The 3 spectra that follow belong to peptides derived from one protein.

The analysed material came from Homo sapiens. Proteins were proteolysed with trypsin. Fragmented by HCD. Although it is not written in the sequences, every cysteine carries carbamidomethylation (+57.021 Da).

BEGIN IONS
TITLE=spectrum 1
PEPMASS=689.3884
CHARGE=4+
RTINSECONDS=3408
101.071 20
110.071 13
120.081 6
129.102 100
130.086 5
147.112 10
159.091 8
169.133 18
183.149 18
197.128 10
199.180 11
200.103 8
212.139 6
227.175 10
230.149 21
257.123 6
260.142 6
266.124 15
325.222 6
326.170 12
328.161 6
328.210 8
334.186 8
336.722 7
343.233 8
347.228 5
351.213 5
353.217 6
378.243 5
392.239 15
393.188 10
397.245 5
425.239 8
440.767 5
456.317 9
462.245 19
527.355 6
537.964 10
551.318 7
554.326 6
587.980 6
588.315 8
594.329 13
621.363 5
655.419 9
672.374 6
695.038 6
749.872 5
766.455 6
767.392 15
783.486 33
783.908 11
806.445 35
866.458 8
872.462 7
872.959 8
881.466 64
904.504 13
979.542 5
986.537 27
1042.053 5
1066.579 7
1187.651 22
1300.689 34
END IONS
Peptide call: TKLLAQQPLPVHQPHSLVSEGFTVK
Est. probability: 99%
Peak labels: 101.07 [imm(Q)], 110.07 [imm(H)], 120.08 [imm(F)], 129.10 [y1-H2O], 130.09 [y1-NH3], 147.11 [y1], 169.13 [int(PV-CO)], 197.13 [int(PV)], 199.18 [int(LL-CO)], 200.10 [int(AQ)], 212.14 [b2-H2O], 227.18 [int(LL)], 230.15 [b2], 257.12 [int(QQ)], 266.12 [int(HQ)], 325.22 [b3-H2O], 328.16 [int(AQQ)], 328.21 [b6 2+], 334.19 [int(PVH)], 343.23 [b3], 347.23 [y3], 392.24 [b7 2+], 440.77 [b8 2+], 456.32 [b4], 462.25 [int(PVHQ)], 527.36 [b5], 551.32 [y5], 587.98 [y16 3+], 588.32 [y16 3+ 13C], 655.42 [b6], 767.39 [y7], 866.46 [y8], 872.46 [y16-H2O 2+], 872.96 [y16-NH3 2+], 881.47 [y16 2+], 979.54 [y9], 986.54 [y18 2+], 1042.05 [y19-NH3 2+], 1066.58 [y10], 1300.69 [y12]

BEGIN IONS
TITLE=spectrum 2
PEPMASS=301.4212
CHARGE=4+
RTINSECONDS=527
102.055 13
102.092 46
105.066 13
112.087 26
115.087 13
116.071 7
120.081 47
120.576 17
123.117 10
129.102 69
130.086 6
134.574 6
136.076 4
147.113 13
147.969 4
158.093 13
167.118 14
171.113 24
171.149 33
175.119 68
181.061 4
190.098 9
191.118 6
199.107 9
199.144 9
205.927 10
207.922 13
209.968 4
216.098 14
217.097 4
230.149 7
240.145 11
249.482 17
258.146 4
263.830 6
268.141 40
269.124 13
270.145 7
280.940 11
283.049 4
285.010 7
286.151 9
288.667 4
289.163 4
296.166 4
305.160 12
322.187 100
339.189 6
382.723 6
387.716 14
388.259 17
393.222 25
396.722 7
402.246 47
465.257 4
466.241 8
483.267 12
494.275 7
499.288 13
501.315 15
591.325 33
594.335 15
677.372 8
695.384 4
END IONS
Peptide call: ERPTKPTAFR
Est. probability: 99%
Peak labels: 102.06 [a1], 112.09 [imm(R-NH3)], 120.08 [imm(F)], 134.57 [b2-H2O 2+], 158.09 [y1-NH3], 171.11 [int(PT-CO)], 175.12 [y1], 199.11 [int(PT)], 230.15 [int(TK)], 268.14 [b2-H2O], 269.12 [b2-NH3], 270.15 [int(PTA)], 286.15 [b2], 296.17 [y5 2+], 305.16 [y2-NH3], 322.19 [y2], 393.22 [y3], 396.72 [b7-H2O 2+], 466.24 [b4-H2O], 494.28 [y4], 591.33 [y5], 594.34 [b5-H2O]

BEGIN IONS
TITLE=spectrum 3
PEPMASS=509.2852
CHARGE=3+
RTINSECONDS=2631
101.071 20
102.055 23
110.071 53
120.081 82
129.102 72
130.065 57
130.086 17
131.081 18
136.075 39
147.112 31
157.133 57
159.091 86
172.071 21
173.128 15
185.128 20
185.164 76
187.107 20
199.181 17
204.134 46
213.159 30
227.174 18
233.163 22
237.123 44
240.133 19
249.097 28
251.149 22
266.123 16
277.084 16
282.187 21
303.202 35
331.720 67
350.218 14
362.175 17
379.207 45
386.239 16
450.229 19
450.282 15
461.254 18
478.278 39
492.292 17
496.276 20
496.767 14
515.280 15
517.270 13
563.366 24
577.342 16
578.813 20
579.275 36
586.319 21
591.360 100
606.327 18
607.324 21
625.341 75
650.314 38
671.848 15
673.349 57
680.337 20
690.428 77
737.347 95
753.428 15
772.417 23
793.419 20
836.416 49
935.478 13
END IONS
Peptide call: VLQHLVVSAEM(ox)VGK
Est. probability: 99%
Peak labels: 101.07 [imm(Q)], 102.06 [imm(E)], 110.07 [imm(H)], 129.10 [y1-H2O], 130.09 [y1-NH3], 147.11 [y1], 185.16 [a2], 187.11 [y2-NH3], 204.13 [y2], 213.16 [b2], 303.20 [y3], 350.22 [int(HLV)], 379.21 [int(LQH)], 386.24 [y4-CH4SO], 450.28 [a4], 461.25 [b4-NH3], 478.28 [b4], 492.29 [int(LQHL)], 515.28 [y5-CH4SO], 563.37 [a5], 579.28 [y5], 586.32 [y6-CH4SO], 591.36 [b5], 650.31 [y6], 673.35 [y7-CH4SO], 690.43 [b6], 737.35 [y7], 772.42 [y8-CH4SO], 836.42 [y8], 935.48 [y9]

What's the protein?
Parkin coregulated gene protein (PACRG, Q96M98).

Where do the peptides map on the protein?
TKLLAQQPLPVHQPHSLVSEGFTVK (21-45), ERPTKPTAFR (64-73), VLQHLVVSAEMVGK (171-184).

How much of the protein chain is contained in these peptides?
49 of 296 amino acid residues (17%).